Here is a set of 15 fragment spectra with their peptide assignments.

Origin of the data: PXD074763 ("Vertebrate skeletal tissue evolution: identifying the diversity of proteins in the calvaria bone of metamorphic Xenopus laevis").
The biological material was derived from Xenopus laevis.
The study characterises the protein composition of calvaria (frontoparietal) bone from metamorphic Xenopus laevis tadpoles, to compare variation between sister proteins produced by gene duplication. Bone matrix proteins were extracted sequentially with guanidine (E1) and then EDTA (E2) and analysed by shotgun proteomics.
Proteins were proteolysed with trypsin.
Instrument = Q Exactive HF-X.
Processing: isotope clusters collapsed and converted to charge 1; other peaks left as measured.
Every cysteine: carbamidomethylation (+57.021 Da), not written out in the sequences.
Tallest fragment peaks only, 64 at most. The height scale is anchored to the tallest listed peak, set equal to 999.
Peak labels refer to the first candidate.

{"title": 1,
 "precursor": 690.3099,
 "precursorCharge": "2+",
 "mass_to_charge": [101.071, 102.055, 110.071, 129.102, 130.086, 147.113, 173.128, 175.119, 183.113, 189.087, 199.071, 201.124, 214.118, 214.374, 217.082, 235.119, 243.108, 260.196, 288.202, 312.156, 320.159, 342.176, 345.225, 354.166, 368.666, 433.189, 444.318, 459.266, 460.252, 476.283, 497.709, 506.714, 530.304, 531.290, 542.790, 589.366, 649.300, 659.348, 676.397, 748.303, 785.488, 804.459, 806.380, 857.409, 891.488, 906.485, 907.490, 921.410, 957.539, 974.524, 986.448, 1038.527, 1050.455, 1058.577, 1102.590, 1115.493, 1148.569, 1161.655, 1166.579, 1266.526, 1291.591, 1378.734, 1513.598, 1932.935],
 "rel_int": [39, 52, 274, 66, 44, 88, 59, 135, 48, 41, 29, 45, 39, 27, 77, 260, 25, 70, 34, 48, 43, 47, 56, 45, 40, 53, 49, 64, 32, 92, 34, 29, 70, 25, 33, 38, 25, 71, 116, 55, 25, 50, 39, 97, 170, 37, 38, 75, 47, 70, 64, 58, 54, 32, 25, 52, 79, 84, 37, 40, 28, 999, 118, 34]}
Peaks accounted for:
- imm E, 102.055
- a2, 173.128
- y1, 175.119
- b2-H2O, 183.113
- b2, 201.124
- y2, 288.202
- b3-H2O, 312.156
- y3, 345.225
- y4, 459.266
- y5, 530.304
- y6, 659.348
- y7, 806.380
- y8-CH4SO, 857.409
- y8, 921.410
- y9-CH4SO, 986.448
- y9, 1050.455
- y10-CH4SO, 1115.493
- y11, 1266.526
Likeliest peptide: LSEEDM[Oxidation]EANGIR [very strong]
Theoretical neutral mass: 1378.6035 Da
Backbone bonds with an ion: 11 of 11
Protein's organism: Xenopus laevis
Residues the ladder does not order: none

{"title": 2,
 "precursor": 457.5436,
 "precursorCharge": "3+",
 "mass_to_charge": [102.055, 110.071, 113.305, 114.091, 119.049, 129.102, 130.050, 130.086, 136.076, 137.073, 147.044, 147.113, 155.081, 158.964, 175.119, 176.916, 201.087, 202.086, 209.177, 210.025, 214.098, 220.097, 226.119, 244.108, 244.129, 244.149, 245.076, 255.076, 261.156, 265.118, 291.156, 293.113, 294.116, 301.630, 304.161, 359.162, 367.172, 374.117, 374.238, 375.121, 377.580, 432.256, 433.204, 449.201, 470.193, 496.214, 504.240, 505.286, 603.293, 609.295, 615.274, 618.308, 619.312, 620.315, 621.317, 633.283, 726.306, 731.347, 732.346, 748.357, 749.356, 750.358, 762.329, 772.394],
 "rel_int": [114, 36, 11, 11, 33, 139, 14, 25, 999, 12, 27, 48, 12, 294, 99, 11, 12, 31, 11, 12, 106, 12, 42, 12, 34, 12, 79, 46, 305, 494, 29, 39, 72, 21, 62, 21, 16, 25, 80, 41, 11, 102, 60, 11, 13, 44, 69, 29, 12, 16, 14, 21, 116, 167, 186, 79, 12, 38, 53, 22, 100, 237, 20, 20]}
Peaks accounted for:
- imm E, 102.055
- imm H, 110.071
- y1, 175.119
- y4-NH3 2+, 244.108
- y2, 304.161
- b3, 367.172
- y3, 433.204
- b4, 496.214
- y4, 504.240
- b5, 609.295
- y5-H2O, 615.274
- y5, 633.283
- y6, 762.329
Likeliest peptide: TQHELEEAEER [strong]
Theoretical neutral mass: 1369.6110 Da
Backbone bonds with an ion: 8 of 10
Residues the ladder does not order: T1-H3

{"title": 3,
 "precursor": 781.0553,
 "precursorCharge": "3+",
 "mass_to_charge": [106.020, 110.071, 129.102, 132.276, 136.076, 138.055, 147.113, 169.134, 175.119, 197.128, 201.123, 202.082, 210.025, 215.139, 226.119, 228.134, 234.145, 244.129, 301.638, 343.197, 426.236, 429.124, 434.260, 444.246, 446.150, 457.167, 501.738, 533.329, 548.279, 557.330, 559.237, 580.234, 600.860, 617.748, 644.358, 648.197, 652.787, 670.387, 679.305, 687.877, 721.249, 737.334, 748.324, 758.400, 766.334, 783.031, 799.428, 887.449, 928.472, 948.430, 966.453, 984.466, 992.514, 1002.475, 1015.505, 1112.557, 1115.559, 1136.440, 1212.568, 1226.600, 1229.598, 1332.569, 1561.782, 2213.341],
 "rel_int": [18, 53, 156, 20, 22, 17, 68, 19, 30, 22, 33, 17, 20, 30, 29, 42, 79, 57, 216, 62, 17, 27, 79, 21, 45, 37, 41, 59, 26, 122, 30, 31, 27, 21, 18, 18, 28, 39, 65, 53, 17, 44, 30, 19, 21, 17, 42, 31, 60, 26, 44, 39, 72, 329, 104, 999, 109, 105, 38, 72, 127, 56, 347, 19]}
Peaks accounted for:
- imm H, 110.071
- y1-H2O, 129.102
- y1, 147.113
- int TL-H2O, 197.128
- int VT, 201.123
- int SN, 202.082
- int TL, 215.139
- b2-H2O, 226.119
- int LN, 228.134
- y2, 234.145
- b2, 244.129
- b3, 343.197
- b4-H2O, 426.236
- y4, 434.260
- b4, 444.246
- int SNED, 446.150
- b9 2+, 501.738
- y5, 533.329
- b5, 557.330
- int PSEEH, 580.234
- b6, 644.358
- y6, 670.387
- int PSEEHV, 679.305
- b7, 758.400
- y7, 799.428
- b8, 887.449
- y8, 928.472
- b9-H2O, 984.466
- b9, 1002.475
- y9, 1015.505
- y10, 1112.557
- b10, 1115.559
- b11-NH3, 1212.568
- y11, 1226.600
- b11, 1229.598
Likeliest peptide: KDVTLSNEDLNPSEEHVSISK [very strong]
Theoretical neutral mass: 2340.1445 Da
Backbone bonds with an ion: 18 of 20
Residues the ladder does not order: K1-D2, S18-I19

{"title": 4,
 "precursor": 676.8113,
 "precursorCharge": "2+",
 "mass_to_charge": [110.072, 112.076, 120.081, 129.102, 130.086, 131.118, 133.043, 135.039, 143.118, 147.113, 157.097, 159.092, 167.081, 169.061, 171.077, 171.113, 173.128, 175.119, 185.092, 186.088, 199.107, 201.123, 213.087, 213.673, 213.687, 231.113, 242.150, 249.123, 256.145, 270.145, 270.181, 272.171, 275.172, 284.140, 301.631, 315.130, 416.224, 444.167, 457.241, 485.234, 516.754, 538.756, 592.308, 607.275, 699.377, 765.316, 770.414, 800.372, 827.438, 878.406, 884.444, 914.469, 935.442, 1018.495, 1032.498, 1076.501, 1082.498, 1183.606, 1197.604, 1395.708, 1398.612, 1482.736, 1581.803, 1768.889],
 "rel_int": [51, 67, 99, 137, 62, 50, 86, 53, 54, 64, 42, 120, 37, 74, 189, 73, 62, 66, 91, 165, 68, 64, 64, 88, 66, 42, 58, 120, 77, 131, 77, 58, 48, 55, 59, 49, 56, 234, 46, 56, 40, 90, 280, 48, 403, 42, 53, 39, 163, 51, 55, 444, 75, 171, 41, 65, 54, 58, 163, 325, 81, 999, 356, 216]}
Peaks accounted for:
- imm F, 120.081
- y1-H2O, 129.102
- y1-NH3, 130.086
- imm C(cam), 133.043
- y1, 147.113
- a2, 249.123
- y2, 275.172
- y9 2+, 538.756
- y6, 765.316
- y7, 878.406
- y9, 1076.501
Likeliest peptide: EFPTLCQSDQK [strong]
Theoretical neutral mass: 1351.6078 Da
Backbone bonds with an ion: 5 of 10
Protein's organism: Xenopus laevis
Residues the ladder does not order: E1-F2, P3-T4, C6-D9

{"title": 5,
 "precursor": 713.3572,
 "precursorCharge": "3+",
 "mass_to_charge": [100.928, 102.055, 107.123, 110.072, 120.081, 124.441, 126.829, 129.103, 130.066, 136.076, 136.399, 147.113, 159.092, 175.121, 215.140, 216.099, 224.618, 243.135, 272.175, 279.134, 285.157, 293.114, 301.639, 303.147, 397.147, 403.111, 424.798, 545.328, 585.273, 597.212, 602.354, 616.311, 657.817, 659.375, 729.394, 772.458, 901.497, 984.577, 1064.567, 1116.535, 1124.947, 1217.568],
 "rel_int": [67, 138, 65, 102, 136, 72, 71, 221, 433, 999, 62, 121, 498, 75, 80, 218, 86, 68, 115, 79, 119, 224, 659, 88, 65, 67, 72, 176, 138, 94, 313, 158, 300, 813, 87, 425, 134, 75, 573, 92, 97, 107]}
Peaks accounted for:
- imm E, 102.055
- y1-H2O, 129.103
- imm Y, 136.076
- y1, 147.113
- imm W, 159.092
- int TL, 215.140
- b2, 216.099
- int EI, 243.135
- int QGV, 285.157
- int YE, 293.114
- y5, 545.328
- y6, 602.354
- y7, 659.375
- y8, 772.458
- y9, 901.497
- y10, 1064.567
Likeliest peptide: TNSGMQGVWIYEIGGPSTLK [strong]
Theoretical neutral mass: 2137.0514 Da
Backbone bonds with an ion: 8 of 19
Residues the ladder does not order: T1-N2, S3-I10, P16-L19

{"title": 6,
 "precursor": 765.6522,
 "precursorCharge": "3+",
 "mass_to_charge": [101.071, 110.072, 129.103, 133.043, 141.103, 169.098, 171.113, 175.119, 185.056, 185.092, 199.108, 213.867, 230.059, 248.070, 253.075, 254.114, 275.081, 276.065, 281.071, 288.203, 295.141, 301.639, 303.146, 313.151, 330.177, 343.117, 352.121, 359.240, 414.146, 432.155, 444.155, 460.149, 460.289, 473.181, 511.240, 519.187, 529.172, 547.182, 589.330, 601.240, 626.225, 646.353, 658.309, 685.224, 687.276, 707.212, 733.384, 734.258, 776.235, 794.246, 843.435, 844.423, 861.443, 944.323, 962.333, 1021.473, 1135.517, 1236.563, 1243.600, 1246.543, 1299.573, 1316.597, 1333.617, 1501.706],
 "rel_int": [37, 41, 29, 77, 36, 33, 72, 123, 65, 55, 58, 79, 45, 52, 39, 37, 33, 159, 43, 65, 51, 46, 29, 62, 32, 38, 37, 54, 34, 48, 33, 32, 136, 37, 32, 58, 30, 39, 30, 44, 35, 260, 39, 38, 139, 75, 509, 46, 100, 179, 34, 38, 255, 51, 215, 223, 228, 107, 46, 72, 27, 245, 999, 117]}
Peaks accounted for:
- imm Q, 101.071
- a1, 133.043
- int PA-CO, 141.103
- int PA, 169.098
- int PT-CO, 171.113
- y1, 175.119
- int PS, 185.092
- int PT, 199.108
- a2, 248.070
- int NC, 275.081
- b2, 276.065
- y2, 288.203
- int PTN-H2O, 295.141
- int PTN, 313.151
- y3, 359.240
- a4, 432.155
- b4, 460.149
- y4, 460.289
- int PTNC, 473.181
- y9 2+, 511.240
- a5, 519.187
- b5-H2O, 529.172
- b5, 547.182
- y5, 589.330
- int PTNCQ, 601.240
- y6, 646.353
- y12-H2O 2+, 658.309
- b6, 707.212
- y7, 733.384
- b7-H2O, 776.235
- b7, 794.246
- y8-H2O, 843.435
- y8-NH3, 844.423
- y8, 861.443
- b9-H2O, 944.323
- b9, 962.333
- y9, 1021.473
- y10, 1135.517
- y11, 1236.563
- y12-NH3, 1316.597
- y12, 1333.617
- y14, 1501.706
Likeliest peptide: CDPSSCSPAPTNCQSGETALR [very strong]
Theoretical neutral mass: 2293.9362 Da
Backbone bonds with an ion: 17 of 20
Residues the ladder does not order: C1-D2, P3-S4, P8-A9

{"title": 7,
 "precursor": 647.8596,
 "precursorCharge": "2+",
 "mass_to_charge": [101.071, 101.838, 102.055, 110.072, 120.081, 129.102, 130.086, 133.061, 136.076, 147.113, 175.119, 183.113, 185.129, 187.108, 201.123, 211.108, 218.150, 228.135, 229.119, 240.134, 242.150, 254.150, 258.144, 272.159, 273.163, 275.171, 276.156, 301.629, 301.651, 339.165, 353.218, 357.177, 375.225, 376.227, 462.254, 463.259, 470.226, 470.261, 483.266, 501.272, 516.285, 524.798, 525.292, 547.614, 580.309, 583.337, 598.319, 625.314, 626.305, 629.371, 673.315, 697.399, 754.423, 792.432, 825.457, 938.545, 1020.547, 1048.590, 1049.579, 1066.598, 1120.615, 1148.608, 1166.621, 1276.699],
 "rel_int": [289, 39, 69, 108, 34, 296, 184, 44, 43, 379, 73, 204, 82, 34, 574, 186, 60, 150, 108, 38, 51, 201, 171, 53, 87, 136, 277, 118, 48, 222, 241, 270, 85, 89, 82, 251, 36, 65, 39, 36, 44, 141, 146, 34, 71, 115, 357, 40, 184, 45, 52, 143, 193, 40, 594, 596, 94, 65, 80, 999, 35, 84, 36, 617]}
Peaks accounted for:
- imm Q, 101.071
- a1, 102.055
- y1-H2O, 129.102
- y1-NH3, 130.086
- y1, 147.113
- int LA, 185.129
- a2, 201.123
- b2-H2O, 211.108
- y2, 218.150
- int VQ, 228.135
- b2, 229.119
- int QL, 242.150
- y3-NH3, 258.144
- y3, 275.171
- b3-H2O, 339.165
- b3, 357.177
- b4, 470.261
- y10-H2O 2+, 524.798
- y10-NH3 2+, 525.292
- y6-H2O, 580.309
- y11 2+, 583.337
- y6, 598.319
- b6, 697.399
- y7, 754.423
- y8, 825.457
- y9, 938.545
- b9, 1020.547
- y10-H2O, 1048.590
- y10-NH3, 1049.579
- y10, 1066.598
- a11, 1120.615
- b11, 1148.608
Likeliest peptide: EVQLARPPEGAK [very strong]
Theoretical neutral mass: 1293.7041 Da
Backbone bonds with an ion: 9 of 11
Residues the ladder does not order: P7-E9

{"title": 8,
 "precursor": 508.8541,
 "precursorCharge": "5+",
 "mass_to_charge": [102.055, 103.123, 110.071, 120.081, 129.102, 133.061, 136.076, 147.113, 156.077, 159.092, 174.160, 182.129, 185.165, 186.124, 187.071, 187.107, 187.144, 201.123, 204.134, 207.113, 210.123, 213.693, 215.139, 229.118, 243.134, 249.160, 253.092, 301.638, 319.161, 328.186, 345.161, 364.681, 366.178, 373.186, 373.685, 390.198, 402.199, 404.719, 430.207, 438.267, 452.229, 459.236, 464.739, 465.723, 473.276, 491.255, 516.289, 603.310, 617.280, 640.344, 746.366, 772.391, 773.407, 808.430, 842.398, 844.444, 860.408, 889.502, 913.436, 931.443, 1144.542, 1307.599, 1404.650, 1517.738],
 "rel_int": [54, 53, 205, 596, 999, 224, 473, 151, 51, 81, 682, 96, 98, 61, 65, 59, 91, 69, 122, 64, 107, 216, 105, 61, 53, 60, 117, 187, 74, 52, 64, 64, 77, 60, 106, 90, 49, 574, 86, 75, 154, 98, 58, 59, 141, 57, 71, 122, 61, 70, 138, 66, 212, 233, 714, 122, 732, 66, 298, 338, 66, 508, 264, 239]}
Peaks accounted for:
- imm E, 102.055
- imm H, 110.071
- imm F, 120.081
- y1-H2O, 129.102
- imm Y, 136.076
- y1, 147.113
- y2-H2O, 186.124
- y2-NH3, 187.107
- y2, 204.134
- b2, 253.092
- y3, 319.161
- b3, 366.178
- y4, 390.198
- y9-NH3 2+, 430.207
- y6, 603.310
- b10, 1144.542
- b11, 1307.599
- b12, 1404.650
- b13, 1517.738
Likeliest peptide: DHLGKPTHEEYPIFSSVNVADGK [very strong]
Theoretical neutral mass: 2539.2343 Da
Backbone bonds with an ion: 11 of 22
Residues the ladder does not order: D1-H2, G4-E10, F14-V17, N18-V19

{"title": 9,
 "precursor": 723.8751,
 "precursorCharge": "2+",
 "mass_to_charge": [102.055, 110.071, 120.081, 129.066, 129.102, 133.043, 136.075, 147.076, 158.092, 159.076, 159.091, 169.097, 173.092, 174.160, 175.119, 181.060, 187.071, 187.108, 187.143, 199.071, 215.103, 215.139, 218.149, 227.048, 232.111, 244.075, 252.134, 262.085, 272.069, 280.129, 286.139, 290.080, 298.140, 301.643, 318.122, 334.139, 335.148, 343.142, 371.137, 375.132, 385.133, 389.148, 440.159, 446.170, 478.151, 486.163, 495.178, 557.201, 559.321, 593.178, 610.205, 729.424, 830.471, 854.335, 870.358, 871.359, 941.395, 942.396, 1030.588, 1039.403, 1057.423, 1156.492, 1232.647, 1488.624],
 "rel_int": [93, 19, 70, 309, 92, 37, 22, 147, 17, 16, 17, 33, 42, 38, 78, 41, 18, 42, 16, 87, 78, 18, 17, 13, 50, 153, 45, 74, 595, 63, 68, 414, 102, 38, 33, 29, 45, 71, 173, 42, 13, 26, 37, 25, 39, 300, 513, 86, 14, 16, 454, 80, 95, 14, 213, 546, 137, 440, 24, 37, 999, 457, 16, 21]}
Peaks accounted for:
- y1-H2O, 129.102
- a2, 187.108
- b2, 215.103
- y2, 218.149
- y5, 559.321
- y7, 729.424
- y8, 830.471
- y10, 1030.588
- y12, 1232.647
Likeliest peptide: VDSDSLTGLNNLAK [strong]
Theoretical neutral mass: 1445.7362 Da
Backbone bonds with an ion: 6 of 13
Protein's organism: Xenopus laevis
Residues the ladder does not order: V1-D2, S3-D4, S5-L6, G8-L9, N10-L12, A13-K14

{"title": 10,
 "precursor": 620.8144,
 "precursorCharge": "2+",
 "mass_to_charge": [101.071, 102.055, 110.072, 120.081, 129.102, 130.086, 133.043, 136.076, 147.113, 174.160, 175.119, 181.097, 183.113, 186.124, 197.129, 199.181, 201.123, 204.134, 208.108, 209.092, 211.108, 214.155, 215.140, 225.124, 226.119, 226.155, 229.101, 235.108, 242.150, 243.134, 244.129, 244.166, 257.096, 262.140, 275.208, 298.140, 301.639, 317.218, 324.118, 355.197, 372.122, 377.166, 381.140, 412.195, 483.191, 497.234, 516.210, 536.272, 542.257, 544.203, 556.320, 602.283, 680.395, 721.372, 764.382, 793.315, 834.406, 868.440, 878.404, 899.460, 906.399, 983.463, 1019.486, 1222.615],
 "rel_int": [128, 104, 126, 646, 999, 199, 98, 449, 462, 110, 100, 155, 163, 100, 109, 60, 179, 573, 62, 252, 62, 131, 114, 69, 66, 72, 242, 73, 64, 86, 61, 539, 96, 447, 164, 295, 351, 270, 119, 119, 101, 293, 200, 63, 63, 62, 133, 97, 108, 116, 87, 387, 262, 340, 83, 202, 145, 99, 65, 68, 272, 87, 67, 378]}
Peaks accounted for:
- a1, 101.071
- y1-H2O, 129.102
- y1-NH3, 130.086
- imm Y, 136.076
- y1, 147.113
- y2-H2O, 186.124
- y2, 204.134
- b2-H2O, 208.108
- b2-NH3, 209.092
- b2, 226.119
- y3, 317.218
- b3-NH3, 324.118
- b4-NH3, 381.140
- b5-NH3, 544.203
- y6, 680.395
- b7-H2O, 793.315
- b8-H2O, 906.399
- b9-H2O, 1019.486
Likeliest peptide: QPDGYSYIIGK [very strong]
Theoretical neutral mass: 1239.6136 Da
Backbone bonds with an ion: 5 of 10
Residues the ladder does not order: Q1-P2, D3-Y5, S6-I8

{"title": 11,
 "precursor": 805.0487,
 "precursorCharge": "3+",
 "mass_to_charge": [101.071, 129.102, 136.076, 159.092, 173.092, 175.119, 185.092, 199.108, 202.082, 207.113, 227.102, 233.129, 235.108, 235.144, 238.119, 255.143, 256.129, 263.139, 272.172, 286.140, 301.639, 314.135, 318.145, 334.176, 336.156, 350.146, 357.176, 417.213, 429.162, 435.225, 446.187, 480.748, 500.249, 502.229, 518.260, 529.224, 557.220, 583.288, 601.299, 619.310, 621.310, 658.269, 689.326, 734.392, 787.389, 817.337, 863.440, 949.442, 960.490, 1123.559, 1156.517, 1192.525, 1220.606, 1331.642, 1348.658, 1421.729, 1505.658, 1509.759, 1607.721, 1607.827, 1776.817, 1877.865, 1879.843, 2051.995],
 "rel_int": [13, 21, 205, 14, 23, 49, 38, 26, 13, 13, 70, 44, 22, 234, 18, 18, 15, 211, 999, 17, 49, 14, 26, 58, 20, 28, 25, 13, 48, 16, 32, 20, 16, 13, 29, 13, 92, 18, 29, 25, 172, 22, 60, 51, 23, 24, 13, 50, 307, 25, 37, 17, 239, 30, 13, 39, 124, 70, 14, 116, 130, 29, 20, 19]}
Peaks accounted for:
- imm Q, 101.071
- imm Y, 136.076
- int AT, 173.092
- y1, 175.119
- int TP, 199.108
- int YA-CO, 207.113
- int PE, 227.102
- int YA, 235.108
- a2, 235.144
- y2-NH3, 255.143
- b2, 263.139
- y2, 272.172
- int PES, 314.135
- int YAT-H2O, 318.145
- b3, 334.176
- int YAT, 336.156
- int PHD, 350.146
- b4-H2O, 417.213
- int PESD, 429.162
- b4, 435.225
- y8 2+, 480.748
- b5-H2O, 518.260
- int PESDQ, 557.220
- b6-H2O, 619.310
- y5, 621.310
- int PELPHD, 689.326
- y6, 734.392
- y7, 863.440
- y8, 960.490
- y9, 1123.559
- y10, 1220.606
- y11-NH3, 1331.642
- y11, 1348.658
- y15, 1776.817
- y16, 1877.865
Likeliest peptide: VYATTTPESDQPYPELPHDPR [very strong]
Theoretical neutral mass: 2412.1234 Da
Backbone bonds with an ion: 14 of 20
Protein's organism: Xenopus laevis
Residues the ladder does not order: V1-Y2, P7-D10, P17-D19

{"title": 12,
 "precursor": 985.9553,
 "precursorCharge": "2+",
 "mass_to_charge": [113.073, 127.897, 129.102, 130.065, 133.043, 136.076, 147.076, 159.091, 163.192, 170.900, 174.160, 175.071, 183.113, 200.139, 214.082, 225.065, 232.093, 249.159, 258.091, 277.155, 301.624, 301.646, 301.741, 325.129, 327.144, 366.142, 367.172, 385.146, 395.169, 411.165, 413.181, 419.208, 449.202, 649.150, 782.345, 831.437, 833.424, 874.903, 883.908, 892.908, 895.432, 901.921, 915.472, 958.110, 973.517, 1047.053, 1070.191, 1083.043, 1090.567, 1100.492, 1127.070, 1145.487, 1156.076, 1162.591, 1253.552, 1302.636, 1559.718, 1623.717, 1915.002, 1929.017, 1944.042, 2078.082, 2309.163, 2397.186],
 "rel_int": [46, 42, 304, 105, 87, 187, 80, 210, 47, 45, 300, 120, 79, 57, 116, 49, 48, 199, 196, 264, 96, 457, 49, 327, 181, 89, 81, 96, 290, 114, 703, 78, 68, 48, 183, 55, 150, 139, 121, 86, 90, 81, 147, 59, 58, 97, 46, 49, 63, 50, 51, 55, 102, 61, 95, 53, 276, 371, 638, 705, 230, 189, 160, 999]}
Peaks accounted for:
- imm C(cam), 133.043
- imm Y, 136.076
- a2, 249.159
- b2, 277.155
- y3, 419.208
- y6, 782.345
- y7-CH4SO, 831.437
- y7, 895.432
- y10, 1253.552
- y11-CH4SO, 1302.636
- y13-CH4SO, 1559.718
- y13, 1623.717
Likeliest peptide: YIAPCLDNELSEFPM[Oxidation]R [strong]
Theoretical neutral mass: 1969.8914 Da
Backbone bonds with an ion: 6 of 15
Protein's organism: Xenopus laevis
Residues the ladder does not order: Y1-I2, P4-L6, D7-E9, S11-F13, P14-R16

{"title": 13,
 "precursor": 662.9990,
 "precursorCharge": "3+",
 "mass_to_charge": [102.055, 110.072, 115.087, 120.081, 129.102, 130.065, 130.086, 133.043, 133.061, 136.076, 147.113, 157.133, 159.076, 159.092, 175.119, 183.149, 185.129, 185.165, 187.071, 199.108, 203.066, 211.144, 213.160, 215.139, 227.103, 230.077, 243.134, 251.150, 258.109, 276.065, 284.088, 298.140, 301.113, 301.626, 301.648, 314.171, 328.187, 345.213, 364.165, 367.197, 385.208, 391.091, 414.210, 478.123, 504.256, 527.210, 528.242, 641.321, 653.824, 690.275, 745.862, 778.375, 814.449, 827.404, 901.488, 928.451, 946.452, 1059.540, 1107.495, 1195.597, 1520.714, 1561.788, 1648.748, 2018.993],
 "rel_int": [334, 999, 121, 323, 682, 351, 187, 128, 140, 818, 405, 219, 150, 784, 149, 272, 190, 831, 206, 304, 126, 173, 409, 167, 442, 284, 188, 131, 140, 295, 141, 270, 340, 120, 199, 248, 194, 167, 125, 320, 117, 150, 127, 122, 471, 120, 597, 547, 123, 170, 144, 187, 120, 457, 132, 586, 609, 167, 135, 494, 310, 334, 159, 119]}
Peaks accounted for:
- imm E, 102.055
- imm H, 110.072
- imm F, 120.081
- y1-H2O, 129.102
- y1-NH3, 130.086
- y1, 147.113
- imm W, 159.092
- y6 2+, 414.210
- y4, 528.242
- y5, 641.321
- y6, 827.404
- y7, 928.451
- b8, 946.452
- b9, 1059.540
- y13, 1648.748
Likeliest peptide: KPIFSEEDLTWLHEDK [strong]
Theoretical neutral mass: 1985.9735 Da
Backbone bonds with an ion: 7 of 15
Protein's organism: Xenopus laevis
Residues the ladder does not order: K1-I3, F4-D8, H13-D15

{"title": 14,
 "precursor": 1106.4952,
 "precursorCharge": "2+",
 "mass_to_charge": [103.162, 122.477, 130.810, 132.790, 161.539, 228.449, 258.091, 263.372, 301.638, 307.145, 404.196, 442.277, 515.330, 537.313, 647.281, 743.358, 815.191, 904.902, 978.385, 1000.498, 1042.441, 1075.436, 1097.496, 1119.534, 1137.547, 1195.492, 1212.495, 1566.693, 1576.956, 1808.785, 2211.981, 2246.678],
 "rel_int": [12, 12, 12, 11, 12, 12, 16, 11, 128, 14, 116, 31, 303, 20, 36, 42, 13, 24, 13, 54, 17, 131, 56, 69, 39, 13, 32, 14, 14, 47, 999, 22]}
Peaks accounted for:
- y2, 307.145
- y3, 404.196
- y5, 647.281
- b7, 743.358
- b16 2+, 904.902
- y8, 978.385
- b9, 1000.498
- y18 2+, 1042.441
- y9, 1075.436
- precursor-H2O 2+, 1097.496
- b10-H2O, 1119.534
- b10, 1137.547
- y10, 1212.495
- b16, 1808.785
- precursor, 2211.981
Likeliest peptide: KLEEGADEKHPSEDNEPCK [strong]
Theoretical neutral mass: 2210.9750 Da
Backbone bonds with an ion: 8 of 18
Protein's organism: Xenopus laevis
Residues the ladder does not order: L2-D7, E8-K9, S12-D14, N15-E16, C18-K19

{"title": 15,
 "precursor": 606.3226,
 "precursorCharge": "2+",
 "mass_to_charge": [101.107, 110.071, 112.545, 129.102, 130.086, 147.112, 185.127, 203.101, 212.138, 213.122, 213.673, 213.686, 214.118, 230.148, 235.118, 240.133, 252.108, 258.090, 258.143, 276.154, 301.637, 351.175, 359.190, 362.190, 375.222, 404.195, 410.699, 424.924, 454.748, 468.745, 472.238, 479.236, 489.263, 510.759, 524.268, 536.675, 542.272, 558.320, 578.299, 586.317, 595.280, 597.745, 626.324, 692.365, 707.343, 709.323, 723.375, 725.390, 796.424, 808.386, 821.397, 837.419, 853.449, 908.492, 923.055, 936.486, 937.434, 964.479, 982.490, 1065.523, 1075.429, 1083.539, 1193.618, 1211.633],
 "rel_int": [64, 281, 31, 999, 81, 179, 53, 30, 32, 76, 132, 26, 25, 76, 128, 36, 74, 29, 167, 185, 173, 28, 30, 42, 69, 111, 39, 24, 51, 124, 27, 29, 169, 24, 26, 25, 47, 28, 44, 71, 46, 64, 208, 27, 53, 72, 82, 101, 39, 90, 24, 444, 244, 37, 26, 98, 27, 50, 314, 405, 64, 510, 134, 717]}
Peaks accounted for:
- a1, 101.107
- imm H, 110.071
- y1-H2O, 129.102
- y1-NH3, 130.086
- y1, 147.112
- b2-H2O, 212.138
- b2-NH3, 213.122
- int NV, 214.118
- b2, 230.148
- int HN, 252.108
- y2-H2O, 258.143
- y2, 276.154
- int VHN, 351.175
- b3, 359.190
- b7 2+, 362.190
- y3, 375.222
- b8-NH3 2+, 410.699
- b9 2+, 468.745
- y4-NH3, 472.238
- y4, 489.263
- y10 2+, 542.272
- a6, 558.320
- b6, 586.317
- y5, 626.324
- b7, 723.375
- y6, 725.390
- y7, 796.424
- b8, 837.419
- y8, 853.449
- a9, 908.492
- b9, 936.486
- y9-H2O, 964.479
- y9, 982.490
- b10, 1065.523
- y10, 1083.539
- precursor, 1211.633
Likeliest peptide: KTEGAVHNVEK [very strong]
Theoretical neutral mass: 1210.6306 Da
Backbone bonds with an ion: 10 of 10
Protein's organism: Xenopus laevis
Residues the ladder does not order: none